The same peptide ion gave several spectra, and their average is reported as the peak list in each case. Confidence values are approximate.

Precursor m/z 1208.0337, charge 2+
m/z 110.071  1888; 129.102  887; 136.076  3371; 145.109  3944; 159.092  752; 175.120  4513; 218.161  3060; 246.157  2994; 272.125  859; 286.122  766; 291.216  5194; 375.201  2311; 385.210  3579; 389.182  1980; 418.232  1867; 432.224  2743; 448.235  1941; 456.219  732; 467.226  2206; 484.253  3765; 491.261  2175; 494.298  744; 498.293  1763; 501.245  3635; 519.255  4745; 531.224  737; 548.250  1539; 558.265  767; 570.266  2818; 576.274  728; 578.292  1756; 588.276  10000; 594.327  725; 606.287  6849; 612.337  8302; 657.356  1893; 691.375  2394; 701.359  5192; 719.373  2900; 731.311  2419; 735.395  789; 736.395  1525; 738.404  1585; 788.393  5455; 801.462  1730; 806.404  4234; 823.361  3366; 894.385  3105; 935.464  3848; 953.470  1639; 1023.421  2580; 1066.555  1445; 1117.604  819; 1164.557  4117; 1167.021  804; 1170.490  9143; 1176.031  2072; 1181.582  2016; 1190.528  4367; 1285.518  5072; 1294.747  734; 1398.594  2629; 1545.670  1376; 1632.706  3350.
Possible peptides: {"[+144.1021]-TEGSSISFIDFEYSC[+57.0215]PM[+15.9949]ER": "secure, 99%"}
PTMs: an iTRAQ 4-plex tag on the N-terminus, carbamidomethylation on C15 and oxidation on M17 | Elemental formula: C101[13C]3H155N24[15N]O37S2 | Explained intensity: 66%
Assigned peaks: 175.12 = y1 | 548.25 = y4 | 246.16 = b1 | 375.20 = b2 | 432.22 = b3 | 519.26 = b4 | 606.29 = b5 | 719.37 = b6 | 806.40 = b7 | 953.47 = b8 | 1066.56 = b9 | 1181.58 = b10 | 484.25 = y4-CH4SO | 531.22 = y4-NH3 | 731.31 = y6-CH4SO | 894.39 = y7-CH4SO | 1023.42 = y8-CH4SO | 1170.49 = y9-CH4SO | 1285.52 = y10-CH4SO | 1398.59 = y11-CH4SO | 1545.67 = y12-CH4SO | 1632.71 = y13-CH4SO | 501.25 = b4-H2O | 588.28 = b5-H2O | 701.36 = b6-H2O | 788.39 = b7-H2O | 935.46 = b8-H2O | 218.16 = a1 | 491.26 = a4 | 578.29 = a5 | 691.38 = a6 | 1176.03 = precursor-CH4SO++ | 136.08 = imm(Y) | 145.11 = cleaved tag

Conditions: This one is from Plasmodium falciparum. The spectra were recorded with HCD fragmentation.